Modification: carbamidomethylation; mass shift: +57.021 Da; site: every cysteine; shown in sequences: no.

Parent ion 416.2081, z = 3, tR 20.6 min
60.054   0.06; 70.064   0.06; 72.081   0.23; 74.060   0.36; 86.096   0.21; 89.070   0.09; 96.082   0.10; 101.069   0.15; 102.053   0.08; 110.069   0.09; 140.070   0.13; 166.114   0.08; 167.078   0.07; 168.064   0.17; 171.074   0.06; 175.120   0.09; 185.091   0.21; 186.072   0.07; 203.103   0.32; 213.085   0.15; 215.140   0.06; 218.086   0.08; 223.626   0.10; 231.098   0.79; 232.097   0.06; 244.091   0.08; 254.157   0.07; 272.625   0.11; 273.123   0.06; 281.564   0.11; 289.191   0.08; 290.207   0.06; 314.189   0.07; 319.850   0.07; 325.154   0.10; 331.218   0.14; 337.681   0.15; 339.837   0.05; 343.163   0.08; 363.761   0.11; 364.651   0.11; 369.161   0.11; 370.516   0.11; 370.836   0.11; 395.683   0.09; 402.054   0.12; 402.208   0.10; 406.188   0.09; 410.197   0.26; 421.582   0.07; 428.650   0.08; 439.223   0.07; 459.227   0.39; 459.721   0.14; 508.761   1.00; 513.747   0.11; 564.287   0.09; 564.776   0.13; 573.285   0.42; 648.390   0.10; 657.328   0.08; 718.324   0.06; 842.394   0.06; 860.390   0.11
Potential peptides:
- TEVNELDDRR (prob. 0.99)
PTMs: none
Formula: C49H83N17O21
Theoretical neutral mass: 1245.5949 Da
Mass error: +6.0 ppm
Matched intensity: 60%
Source protein: A-type ATP synthase subunit I (atpI, I3R1C6)
Location: 100-109
Measured neutral mass: 1245.602 Da
Peak identities: 72.081 = imm V, 74.060 = a1, 86.096 = imm L/I, 166.114 = y2(2+), 175.120 = y1, 203.103 = a2, 213.085 = b2-H2O, 223.626 = y3(2+), 231.098 = b2, 244.091 = internal-NE, 272.625 = y4-NH3(2+), 314.189 = y2-NH3, 325.154 = internal-EVN-H2O, 331.218 = y2, 337.681 = y5(2+), 343.163 = internal-EVN, 402.208 = y6(2+), 410.197 = precursor-H2O(3+), 459.227 = y7(2+), 508.761 = y8(2+), 564.287 = y9-H2O(2+), 564.776 = y9-NH3(2+), 573.285 = y9(2+), 657.328 = y5-NH3

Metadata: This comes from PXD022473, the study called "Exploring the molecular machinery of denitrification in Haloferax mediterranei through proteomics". The specimen is from Haloferax mediterranei ATCC 33500. Experimental condition: strain: R-4 (ATCC 33500); material: membrane fraction (detergent micelles); genotype: wild type; treatment: anaerobic with 50 mM nitrate (denitrifying); time: 6 days anaerobic incubation; medium: 20% salt water with 0.5% yeast extract; extract: Triton X-100 solubilised membrane proteins; method: reversed-phase peptide LC, positive ESI QTOF, Auto MS/MS. Protein cleavage by trypsin. These are CID spectra.